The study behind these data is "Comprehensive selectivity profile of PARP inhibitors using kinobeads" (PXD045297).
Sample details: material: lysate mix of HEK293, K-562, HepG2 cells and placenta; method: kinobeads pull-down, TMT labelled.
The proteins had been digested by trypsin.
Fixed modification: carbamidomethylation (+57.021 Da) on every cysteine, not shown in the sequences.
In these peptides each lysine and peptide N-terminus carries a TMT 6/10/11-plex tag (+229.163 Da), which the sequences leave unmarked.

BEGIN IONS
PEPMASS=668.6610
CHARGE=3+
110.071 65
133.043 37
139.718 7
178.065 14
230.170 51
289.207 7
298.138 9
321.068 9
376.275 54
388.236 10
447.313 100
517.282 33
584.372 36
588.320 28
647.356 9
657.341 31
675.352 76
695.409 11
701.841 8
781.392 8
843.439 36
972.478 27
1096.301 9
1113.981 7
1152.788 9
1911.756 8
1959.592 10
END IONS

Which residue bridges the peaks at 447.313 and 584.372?
Observed 137.059, residue mass 137.059, matched to histidine (H).

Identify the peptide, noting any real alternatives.
SAEASPAECCQHAK
Conf.: high, 99%

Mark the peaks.
110.071: imm H
133.043: imm C(cam)
230.170: intact tag
289.207: a1
298.138: int PAE
321.068: int CC
376.275: y1
388.236: b2
447.313: y2
517.282: b3
584.372: y3
588.320: b4
647.356: a5
657.341: b5-18
675.352: b5
695.409: y4-17
843.439: b7
972.478: b8

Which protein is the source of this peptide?
GTPase-activating protein and VPS9 domain-containing protein 1 (GAPVD1, Q14C86), residues 62 to 75.